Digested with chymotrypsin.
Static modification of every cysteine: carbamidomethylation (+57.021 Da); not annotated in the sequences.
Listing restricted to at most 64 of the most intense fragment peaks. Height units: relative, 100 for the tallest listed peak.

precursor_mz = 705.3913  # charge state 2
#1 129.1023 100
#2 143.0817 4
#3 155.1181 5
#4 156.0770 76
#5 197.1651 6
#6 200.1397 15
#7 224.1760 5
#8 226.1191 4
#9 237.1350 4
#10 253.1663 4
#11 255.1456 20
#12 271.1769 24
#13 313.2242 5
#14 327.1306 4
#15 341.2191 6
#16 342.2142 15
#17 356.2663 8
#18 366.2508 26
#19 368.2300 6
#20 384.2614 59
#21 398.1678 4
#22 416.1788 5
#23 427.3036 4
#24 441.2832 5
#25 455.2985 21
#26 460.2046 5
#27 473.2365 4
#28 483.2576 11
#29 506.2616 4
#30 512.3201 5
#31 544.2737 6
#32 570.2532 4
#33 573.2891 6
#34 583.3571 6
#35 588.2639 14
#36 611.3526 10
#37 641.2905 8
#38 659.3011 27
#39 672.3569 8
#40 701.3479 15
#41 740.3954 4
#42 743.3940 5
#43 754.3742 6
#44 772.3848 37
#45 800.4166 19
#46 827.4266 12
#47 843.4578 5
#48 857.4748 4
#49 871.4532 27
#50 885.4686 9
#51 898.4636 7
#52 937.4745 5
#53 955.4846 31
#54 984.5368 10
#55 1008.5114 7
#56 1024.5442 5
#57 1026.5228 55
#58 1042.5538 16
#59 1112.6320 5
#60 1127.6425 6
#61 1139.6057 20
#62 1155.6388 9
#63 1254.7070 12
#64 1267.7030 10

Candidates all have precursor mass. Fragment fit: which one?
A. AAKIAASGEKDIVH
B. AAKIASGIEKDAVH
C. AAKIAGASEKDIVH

Select C (AAKIAGASEKDIVH).

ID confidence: 99%
Interpreted peaks: b2 143.0817 | y1 156.0770 | int(AK) 200.1397 | y2-H2O 237.1350 | b3-H2O 253.1663 | y2 255.1456 | b3 271.1769 | int(AKI) 313.2242 | a4 356.2663 | b4-H2O 366.2508 | y3 368.2300 | b4 384.2614 | a5 427.3036 | b5 455.2985 | int(SEKD) 460.2046 | y4 483.2576 | b6 512.3201 | b7 583.3571 | y5 611.3526 | y6 740.3954 | y7 827.4266 | y8 898.4636 | y9-H2O 937.4745 | y9 955.4846 | y10-H2O 1008.5114 | b11-H2O 1024.5442 | y10 1026.5228 | b11 1042.5538 | a12 1127.6425 | y11 1139.6057 | b12 1155.6388 | b13 1254.7070 | y12 1267.7030